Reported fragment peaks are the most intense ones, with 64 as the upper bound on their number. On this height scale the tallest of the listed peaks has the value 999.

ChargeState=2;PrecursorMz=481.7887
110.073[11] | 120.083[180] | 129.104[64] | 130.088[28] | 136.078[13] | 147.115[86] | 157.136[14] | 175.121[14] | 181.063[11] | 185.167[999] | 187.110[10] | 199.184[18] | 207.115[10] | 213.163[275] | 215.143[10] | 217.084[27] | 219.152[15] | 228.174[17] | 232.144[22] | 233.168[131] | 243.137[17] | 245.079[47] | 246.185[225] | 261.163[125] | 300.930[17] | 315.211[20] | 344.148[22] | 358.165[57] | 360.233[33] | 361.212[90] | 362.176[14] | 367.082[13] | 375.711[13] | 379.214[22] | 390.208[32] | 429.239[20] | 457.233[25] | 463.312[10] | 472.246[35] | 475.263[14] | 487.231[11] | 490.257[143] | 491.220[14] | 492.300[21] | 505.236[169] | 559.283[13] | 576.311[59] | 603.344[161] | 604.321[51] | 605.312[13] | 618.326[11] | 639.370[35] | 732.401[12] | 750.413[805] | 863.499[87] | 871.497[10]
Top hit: VIFLEDVK
ID confidence: confident
Mods: none
Theoretical neutral mass: 961.5484 Da
Mass error: +15.0 ppm
Share of listed intensity explained: 89%
Protein: Large ribosomal subunit protein bL9 (rplI, A0AAW8REQ6)
Location: 3-10
Organism: Carnobacterium divergens
Order not shown by the fragments: none
Ions assigned: a2 (185.167); y6 (750.413); b2 (213.163); y2 (246.185); imm. F (120.083); int. FLED (505.236); y5 (603.344); y4 (490.257); int. IF-CO (233.168); int. IF (261.163); y3 (361.212); y7 (863.499); y1 (147.115); y1-H2O (129.104); int. LED (358.165); int. ED (245.079); y4-H2O (472.246); b3 (360.233); int. FLE (390.208); y1-NH3 (130.088); int. ED-CO (217.084); int. LEDV (457.233); int. EDV (344.148); int. LE (243.137); y2-H2O (228.174); y6²⁺ (375.711); y6-H2O (732.401); int. LE-CO (215.143)

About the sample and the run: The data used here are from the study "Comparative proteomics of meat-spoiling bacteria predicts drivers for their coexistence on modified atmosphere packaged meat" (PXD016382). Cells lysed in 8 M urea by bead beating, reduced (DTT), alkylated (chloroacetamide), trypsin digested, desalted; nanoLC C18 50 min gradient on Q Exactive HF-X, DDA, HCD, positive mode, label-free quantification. The sample: material: bacterial cells; medium: meat simulation medium; time: exponential growth phase. Proteins were subjected to digestion with trypsin. Spectra were recorded on Q Exactive HF-X using HCD fragmentation.